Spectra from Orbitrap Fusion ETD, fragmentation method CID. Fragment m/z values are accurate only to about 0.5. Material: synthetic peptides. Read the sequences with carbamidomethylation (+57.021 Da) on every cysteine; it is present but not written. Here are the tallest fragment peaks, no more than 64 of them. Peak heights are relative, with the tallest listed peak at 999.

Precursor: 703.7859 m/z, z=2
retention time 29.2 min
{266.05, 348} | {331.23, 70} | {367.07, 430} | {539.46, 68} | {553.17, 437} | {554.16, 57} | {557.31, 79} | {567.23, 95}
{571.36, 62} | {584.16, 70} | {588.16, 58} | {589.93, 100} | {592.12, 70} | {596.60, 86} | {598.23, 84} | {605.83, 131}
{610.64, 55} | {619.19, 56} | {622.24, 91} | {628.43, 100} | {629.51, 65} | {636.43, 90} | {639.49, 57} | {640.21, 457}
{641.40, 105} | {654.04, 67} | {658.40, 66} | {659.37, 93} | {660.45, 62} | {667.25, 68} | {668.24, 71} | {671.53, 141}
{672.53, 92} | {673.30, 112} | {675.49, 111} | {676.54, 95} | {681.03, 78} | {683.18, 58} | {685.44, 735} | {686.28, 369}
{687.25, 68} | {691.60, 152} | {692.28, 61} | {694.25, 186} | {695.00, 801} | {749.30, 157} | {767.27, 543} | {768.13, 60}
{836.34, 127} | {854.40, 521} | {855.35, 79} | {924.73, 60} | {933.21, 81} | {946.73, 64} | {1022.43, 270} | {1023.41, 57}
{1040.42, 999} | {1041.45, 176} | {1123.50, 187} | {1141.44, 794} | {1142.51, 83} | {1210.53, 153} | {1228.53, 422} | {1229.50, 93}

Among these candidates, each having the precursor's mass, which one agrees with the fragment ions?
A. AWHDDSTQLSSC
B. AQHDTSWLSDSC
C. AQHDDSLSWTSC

Choice C, AQHDDSLSWTSC.

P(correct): 99%
What each peak is:
266.05 y2+
367.07 y3+
553.17 y4+
640.21 y5+
668.24 y11++
567.23 b5+
767.27 b7+
854.40 b8+
1040.42 b9+
1141.44 b10+
1228.53 b11+
622.24 y5-H2O+
659.37 y11-H2O++
749.30 b7-H2O+
836.34 b8-H2O+
1022.43 b9-H2O+
1123.50 b10-H2O+
1210.53 b11-H2O+
695.00 precursor-H2O++
554.16 y4+ iso1
641.40 y5+ iso1
768.13 b7+ iso1
855.35 b8+ iso1
1041.45 b9+ iso1
1142.51 b10+ iso1
1229.50 b11+ iso1